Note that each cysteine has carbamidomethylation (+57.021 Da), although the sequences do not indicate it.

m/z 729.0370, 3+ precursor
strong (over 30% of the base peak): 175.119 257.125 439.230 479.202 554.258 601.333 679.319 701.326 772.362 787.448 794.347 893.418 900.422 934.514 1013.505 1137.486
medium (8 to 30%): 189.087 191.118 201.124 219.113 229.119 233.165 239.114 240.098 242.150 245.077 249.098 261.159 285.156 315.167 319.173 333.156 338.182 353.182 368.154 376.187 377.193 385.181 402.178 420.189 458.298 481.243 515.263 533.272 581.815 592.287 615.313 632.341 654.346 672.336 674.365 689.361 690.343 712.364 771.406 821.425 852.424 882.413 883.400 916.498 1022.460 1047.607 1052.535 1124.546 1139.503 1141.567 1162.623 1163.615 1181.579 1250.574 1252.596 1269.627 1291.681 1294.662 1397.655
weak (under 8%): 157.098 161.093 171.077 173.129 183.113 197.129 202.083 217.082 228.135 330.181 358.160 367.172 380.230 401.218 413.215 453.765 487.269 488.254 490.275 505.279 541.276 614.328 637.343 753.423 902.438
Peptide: FANSLVGVQQQLQAFN[Deamidated]TYR (very strong, 99%)
PTMs: deamidation on N16
Theoretical neutral mass: 2184.0964 Da
Precursor error: -3.3 ppm
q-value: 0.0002
Source protein: Spectrin beta chain, non-erythrocytic 1 (Sptbn1, Q62261)
Taxon: Mus musculus
Neutral mass: 2184.089 Da
Peaks accounted for: 157.10 is int(VG); 173.13 is int(SL-CO); 175.12 is y1; 183.11 is int(SL-H2O); 189.09 is int(N[Deamidated]T-CO); 191.12 is a2; 201.12 is int(SL); 202.08 is int(NS); 217.08 is int(N[Deamidated]T); 219.11 is b2; 228.14 is int(VQ); 242.15 is int(QL); 257.13 is int(QQ); 285.16 is int(GVQ); 315.17 is int(NSL); 333.16 is b3; 338.18 is y2; 385.18 is int(QQQ); 402.18 is b4-H2O; 413.22 is int(GVQQ); 420.19 is b4; 439.23 is y3; 505.28 is a5; 515.26 is b5-H2O; 533.27 is b5; 554.26 is y4; 614.33 is b6-H2O; 615.31 is b6-NH3; 632.34 is b6; 672.34 is b7-NH3; 689.36 is b7; 690.34 is y11-H2O²⁺; 701.33 is y5; 771.41 is b8-NH3; 772.36 is y6; 882.41 is y7-H2O; 883.40 is y7-NH3; 900.42 is y7; 916.50 is b9; 1013.51 is y8; 1124.55 is y9-NH3; 1141.57 is y9; 1252.60 is y10-NH3; 1269.63 is y10

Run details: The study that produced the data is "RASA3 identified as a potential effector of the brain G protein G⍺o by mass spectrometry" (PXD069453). Taxonomy: Mus musculus. Recorded for this sample: material: whole brain lysate immunoprecipitate; treatment: anti-Gαo IP, GTPγS; dose: 100 µM nucleotide; extract: gel plug in-gel tryptic digest. Peptides were generated by digestion with trypsin. Which instrument? Q Exactive Plus.